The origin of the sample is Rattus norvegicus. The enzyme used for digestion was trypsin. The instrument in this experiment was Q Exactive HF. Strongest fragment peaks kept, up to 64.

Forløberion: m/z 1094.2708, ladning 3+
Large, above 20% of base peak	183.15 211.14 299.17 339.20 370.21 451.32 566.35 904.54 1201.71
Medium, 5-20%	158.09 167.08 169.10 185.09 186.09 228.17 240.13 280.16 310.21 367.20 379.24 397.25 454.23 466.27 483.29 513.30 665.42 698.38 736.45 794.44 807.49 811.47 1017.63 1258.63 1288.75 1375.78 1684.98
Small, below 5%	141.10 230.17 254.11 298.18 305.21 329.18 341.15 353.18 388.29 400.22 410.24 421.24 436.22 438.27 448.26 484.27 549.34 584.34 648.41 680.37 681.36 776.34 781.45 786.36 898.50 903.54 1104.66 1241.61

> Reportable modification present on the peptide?
Yes: a TMTpro tag on K30.

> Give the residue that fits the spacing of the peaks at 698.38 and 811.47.
The residue matching the gap of 113.09 is leucine or isoleucine (L/I), residue mass 113.08.

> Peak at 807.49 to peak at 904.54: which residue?
The spacing comes out at 97.05. That corresponds to proline (P), residue mass 97.05.

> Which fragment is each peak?
y6 904.54, internal PLQ 339.20, y2 566.35, y9 1201.71, y1 451.32, internal PL 211.14, b4 370.21, internal PL-CO 183.15, b3 299.17, y3 665.42, y4 736.45, b8 811.47, internal PLV 310.21, b2 186.09, y11 1375.78, b5-NH3 466.27, internal PAA 240.13, b5 483.29, y7 1017.63, internal PSL-H2O 280.16, b7 698.38, internal SP-H2O 167.08, y5 807.49, internal AP 169.10, internal PAAVD 454.23, a2 158.09, y14 1684.98, y10 1288.75, b13 1258.63, internal SP 185.09, b8-NH3 794.44, internal PLVS 397.25, b6 584.34, internal PLQPL 549.34, internal PLQPLV 648.41, internal QPLV 438.27, internal AP-CO 141.10, b7-NH3 681.36, internal PSL 298.18, internal PLVSS 484.27, y8 1104.66, b7-H2O 680.37, internal ITN 329.18, internal APLQ 410.24, internal AITN 400.22, tag ion 305.21, b4-NH3 353.18, b9 898.50, b13-NH3 1241.61

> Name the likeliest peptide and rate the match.
1. NAIAITNISSSDAPLQPLVSSPSLPAAVDK(+304.21), 0.99

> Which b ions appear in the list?
b2, b3, b4, b5, b6, b7, b8, b9 and b13.

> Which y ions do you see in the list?
y1, y2, y3, y4, y5, y6, y7, y8, y9, y10, y11 and y14.